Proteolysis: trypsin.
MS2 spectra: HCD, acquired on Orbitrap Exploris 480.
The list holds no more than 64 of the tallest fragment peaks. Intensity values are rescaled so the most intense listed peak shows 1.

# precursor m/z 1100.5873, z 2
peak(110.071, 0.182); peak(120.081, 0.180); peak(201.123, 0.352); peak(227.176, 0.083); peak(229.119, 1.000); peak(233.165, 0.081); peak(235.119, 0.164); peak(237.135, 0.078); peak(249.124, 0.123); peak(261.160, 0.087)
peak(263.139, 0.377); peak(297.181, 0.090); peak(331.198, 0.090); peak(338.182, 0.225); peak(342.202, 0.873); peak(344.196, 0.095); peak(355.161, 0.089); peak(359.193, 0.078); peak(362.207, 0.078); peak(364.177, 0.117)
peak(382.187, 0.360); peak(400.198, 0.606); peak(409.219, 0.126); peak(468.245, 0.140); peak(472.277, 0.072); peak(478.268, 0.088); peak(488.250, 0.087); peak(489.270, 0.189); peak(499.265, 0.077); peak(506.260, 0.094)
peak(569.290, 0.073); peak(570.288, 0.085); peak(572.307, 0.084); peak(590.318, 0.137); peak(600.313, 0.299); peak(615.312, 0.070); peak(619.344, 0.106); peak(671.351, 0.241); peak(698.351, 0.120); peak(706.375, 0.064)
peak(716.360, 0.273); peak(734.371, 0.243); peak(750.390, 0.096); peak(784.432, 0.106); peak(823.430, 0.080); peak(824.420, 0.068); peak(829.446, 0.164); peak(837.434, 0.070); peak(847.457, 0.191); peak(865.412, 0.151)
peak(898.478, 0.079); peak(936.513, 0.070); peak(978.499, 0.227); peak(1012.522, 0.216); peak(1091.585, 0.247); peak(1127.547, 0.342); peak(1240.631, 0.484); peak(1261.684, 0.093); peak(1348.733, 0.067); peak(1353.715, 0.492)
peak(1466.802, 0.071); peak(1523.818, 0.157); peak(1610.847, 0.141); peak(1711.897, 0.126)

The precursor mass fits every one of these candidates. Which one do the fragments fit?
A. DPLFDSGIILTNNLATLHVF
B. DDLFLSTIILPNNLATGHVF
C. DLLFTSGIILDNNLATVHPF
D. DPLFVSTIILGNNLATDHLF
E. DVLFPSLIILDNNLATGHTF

Choice C, DLLFTSGIILDNNLATVHPF. Per candidate, the matched b and y ions number 0 for A, 0 for B, 21 for C, 1 for D and 1 for E.

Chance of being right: 0.99
Peak labels:
immonium H: 110.071
immonium F: 120.081
a2: 201.123
int LL: 227.176
b2: 229.119
int LF-CO: 233.165
int HP: 235.119
int VH: 237.135
int FT: 249.124
int LF: 261.160
y2: 263.139
int TVH: 338.182
b3: 342.202
int LFT-H2O: 344.196
int TSGI: 359.193
int LFT: 362.207
y3-H2O: 382.187
y3: 400.198
int ATVH: 409.219
b4: 489.270
y4: 499.265
b5-H2O: 572.307
b5: 590.318
y5: 600.313
y6: 671.351
a7: 706.375
b7-H2O: 716.360
b7: 734.371
y7: 784.432
b8-H2O: 829.446
b8: 847.457
y8: 898.478
y9: 1012.522
p-H2O++: 1091.585
y10: 1127.547
y11: 1240.631
y12: 1353.715
y13: 1466.802
y14: 1523.818
y15: 1610.847
y16: 1711.897